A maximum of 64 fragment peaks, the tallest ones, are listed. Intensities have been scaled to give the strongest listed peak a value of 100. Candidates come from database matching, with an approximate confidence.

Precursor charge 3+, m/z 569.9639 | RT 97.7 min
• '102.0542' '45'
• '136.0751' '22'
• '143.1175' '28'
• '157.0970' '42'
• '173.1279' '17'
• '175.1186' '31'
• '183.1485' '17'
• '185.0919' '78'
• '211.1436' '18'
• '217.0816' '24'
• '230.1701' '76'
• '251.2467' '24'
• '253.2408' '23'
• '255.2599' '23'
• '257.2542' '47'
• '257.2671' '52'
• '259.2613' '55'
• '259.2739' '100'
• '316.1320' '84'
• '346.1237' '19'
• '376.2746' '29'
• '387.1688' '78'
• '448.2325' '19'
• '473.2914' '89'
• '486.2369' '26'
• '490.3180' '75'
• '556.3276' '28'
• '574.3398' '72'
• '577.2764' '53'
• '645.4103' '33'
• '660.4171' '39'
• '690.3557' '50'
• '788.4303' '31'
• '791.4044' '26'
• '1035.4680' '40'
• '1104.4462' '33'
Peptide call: K[+229.1629]DTVDETIEC[+57.0215]LR
Chance of being right: 0.99
Elemental formula: C68[13C]4H123N18[15N]O26S | Error: -0.8 ppm | Bond coverage: 9 of 11 | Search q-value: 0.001 | Taxon: Mytilus galloprovincialis
Peak assignments:
  175.1186 y1
  448.2325 y3
  577.2764 y4
  690.3557 y5
  791.4044 y6
  1035.4680 y8
  473.2914 b2
  574.3398 b3
  788.4303 b5
  556.3276 b3-H2O
  346.1237 int(DET)
  102.0542 immonium E
  230.1701 tag ion

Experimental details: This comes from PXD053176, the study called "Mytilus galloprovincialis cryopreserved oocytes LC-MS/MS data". Sampled organism(s): Mytilus galloprovincialis. Sample details: material: oocytes; multiplexed conditions: seawater control, DMSO 1.5 M, ethylene glycol 1.5 M, each cryoprotectant with flash freezing or monitored slow freezing; fraction: 1. Proteins were cut into peptides with trypsin. Data were collected on LTQ Orbitrap Elite.